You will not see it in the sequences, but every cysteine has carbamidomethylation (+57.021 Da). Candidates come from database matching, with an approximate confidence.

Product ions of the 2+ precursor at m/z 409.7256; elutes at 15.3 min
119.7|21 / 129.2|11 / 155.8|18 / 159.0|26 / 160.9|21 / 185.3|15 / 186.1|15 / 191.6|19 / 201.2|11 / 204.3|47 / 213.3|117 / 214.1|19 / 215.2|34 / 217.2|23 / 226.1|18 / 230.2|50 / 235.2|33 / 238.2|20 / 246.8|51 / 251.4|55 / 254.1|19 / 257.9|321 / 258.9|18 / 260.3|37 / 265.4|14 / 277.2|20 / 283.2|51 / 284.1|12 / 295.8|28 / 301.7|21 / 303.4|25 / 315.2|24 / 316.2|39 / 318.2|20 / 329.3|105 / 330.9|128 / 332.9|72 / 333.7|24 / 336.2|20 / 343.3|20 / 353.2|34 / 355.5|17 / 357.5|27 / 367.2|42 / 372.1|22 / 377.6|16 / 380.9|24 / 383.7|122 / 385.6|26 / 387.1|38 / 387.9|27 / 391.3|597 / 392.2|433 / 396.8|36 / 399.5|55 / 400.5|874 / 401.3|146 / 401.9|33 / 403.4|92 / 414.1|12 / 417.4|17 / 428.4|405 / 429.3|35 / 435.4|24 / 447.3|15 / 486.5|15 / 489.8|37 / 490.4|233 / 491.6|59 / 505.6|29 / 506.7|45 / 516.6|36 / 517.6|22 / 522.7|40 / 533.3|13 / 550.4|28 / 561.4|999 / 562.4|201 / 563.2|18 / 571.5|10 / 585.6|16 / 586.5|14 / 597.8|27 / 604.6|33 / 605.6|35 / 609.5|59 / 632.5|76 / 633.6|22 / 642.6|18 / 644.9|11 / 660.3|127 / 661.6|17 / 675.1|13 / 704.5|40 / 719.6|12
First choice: TGVAVPM[+15.9949]K, 0.80; alternatively other, 0.20
Ions assigned:
ion	m/z
y3	391.3
y4	490.4
y5	561.4
y6	660.3
y6++	330.9
b4	329.3
b5	428.4
y2-NH3	277.2
a3	230.2
precursor-H2O++	400.5
b5 13C	429.3
y4 13C	491.6
y5 13C	562.4

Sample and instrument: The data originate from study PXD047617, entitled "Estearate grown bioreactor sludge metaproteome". Proteins separated by SDS-PAGE (NuPAGE Bis-Tris), 12 gel fractions per sample, in-gel trypsin digestion; nanoLC (Ultimate 3000) coupled to LTQ-Orbitrap MS/MS. Sample details: organism: bioreactor sludge metagenome; material: anaerobic bioreactor sludge; extract: SDS-PAGE gel fraction, trypsin digest; method: nanoLC-MS/MS, LTQ-Orbitrap. The peptides come from proteins digested with trypsin. Fragmentation = CID. MS2 resolution: low (0.5 m/z tolerance).